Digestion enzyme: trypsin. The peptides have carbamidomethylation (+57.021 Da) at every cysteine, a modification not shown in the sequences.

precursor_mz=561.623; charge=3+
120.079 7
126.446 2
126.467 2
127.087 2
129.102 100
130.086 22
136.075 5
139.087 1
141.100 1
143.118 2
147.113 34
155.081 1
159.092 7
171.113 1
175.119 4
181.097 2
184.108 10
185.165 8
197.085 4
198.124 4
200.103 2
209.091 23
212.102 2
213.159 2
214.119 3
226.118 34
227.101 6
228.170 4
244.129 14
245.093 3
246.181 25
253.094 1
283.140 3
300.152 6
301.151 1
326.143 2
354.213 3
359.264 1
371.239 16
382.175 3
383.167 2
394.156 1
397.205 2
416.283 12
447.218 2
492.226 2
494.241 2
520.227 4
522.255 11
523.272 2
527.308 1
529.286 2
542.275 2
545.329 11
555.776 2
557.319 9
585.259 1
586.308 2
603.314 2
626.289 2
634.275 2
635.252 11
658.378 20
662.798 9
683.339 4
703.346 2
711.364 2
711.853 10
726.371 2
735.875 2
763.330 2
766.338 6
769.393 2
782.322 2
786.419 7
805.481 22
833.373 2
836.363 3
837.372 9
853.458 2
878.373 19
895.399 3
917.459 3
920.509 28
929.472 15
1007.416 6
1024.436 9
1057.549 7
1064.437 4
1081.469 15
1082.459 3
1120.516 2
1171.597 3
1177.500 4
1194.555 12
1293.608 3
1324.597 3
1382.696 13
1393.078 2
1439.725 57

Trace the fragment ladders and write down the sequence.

The precursor ion at m/z 561.623 carries charge 3+, so its neutral mass is 1681.847 Da.

Reading from the C-terminal end, the y series starts at water plus a proton (19.018):
y1 147.113: +128.095 = K
y2 246.181: +99.068 = V
y3 359.264: +113.083 = L/I
y4 416.283: +57.019 = G
y5 545.329: +129.046 = E
y7 805.481: +260.152 = maybe F + L/I; order not shown
y8 920.509: +115.028 = D
y10 1171.597: +251.088 = maybe H + N; order not shown
y12 1382.696: +211.099 = maybe N + P; order not shown
y13 1439.725: +57.029 = G
Between the last y ion and the whole peptide (MH+): 243.13 = maybe D + K, or R + S; order not shown

b ladder, read from the N-terminal end, beginning with a proton (1.007):
b2 244.129: +243.122 = maybe D + K, or R + S; order not shown
b3 301.151: +57.022 = G
b 626.289: +325.138 = an unassigned stretch
b 878.373: +252.084 = maybe D + H; order not shown
b 1324.597: +446.224 = an unassigned stretch
Remaining mass between the last b ion and MH+ - H2O: 340.25 = an unassigned stretch

b 626.289 plus y 1171.597 differs from the neutral mass plus two protons by 114.02 = N
b 626.289 plus y 920.509 differs from the neutral mass plus two protons by 137.06 = H

Sequence with mass gaps: [gap 243.122]G[gap 211.099]NHD[gap 260.152]EGLVK. I and L are not distinguished.

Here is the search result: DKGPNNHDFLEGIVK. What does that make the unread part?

243.122 Da is DK, whose residues add up to 243.122.
211.099 Da is PN, whose residues add up to 211.096.
260.152 Da is FL, whose residues add up to 260.152.
Its calculated mass is 1681.842 Da, and the precursor gives 1681.847.

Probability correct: 99%
Identified fragments: 129.102 [y1-H2O] | 1439.725 [y13] | 147.113 [y1] | 226.118 [b2-H2O] | 920.509 [y8] | 246.181 [y2] | 805.481 [y7] | 130.086 [y1-NH3] | 878.373 [b8] | 244.129 [b2] | 1382.696 [y12] | 416.283 [y4] | 545.329 [y5] | 711.853 [y13-NH3++] | 184.108 [int. PN-CO] | 662.798 [b12++] | 185.165 [int. IV-CO] | 120.079 [imm. F] | 300.152 [int. LEG] | 227.101 [b2-NH3] | 683.339 [y12-NH3++] | 228.170 [y2-H2O] | 1324.597 [b12] | 1171.597 [y10] | 283.140 [b3-H2O] | 382.175 [b7++] | 127.087 [int. GP-CO] | 711.364 [y13-H2O++] | 626.289 [b6] | 1120.516 [b10-H2O] | 212.102 [int. PN] | 213.159 [int. IV] | 383.167 [int. GPNN] | 143.118 [int. GI-CO] | 529.286 [y9++] | 326.143 [int. PNN] | 586.308 [y10++] | 171.113 [int. GI] | 155.081 [int. GP] | 359.264 [y3] | 301.151 [b3] | 253.094 [int. HD]
Likely also present: KTEYPM[Oxidation]MQTWPVR (3+), giving 175.119 [y1] | 371.239 [y3] | 522.255 [b4] | 557.319 [y4] | 766.338 [b6] | 786.419 [y6] | 917.459 [y7]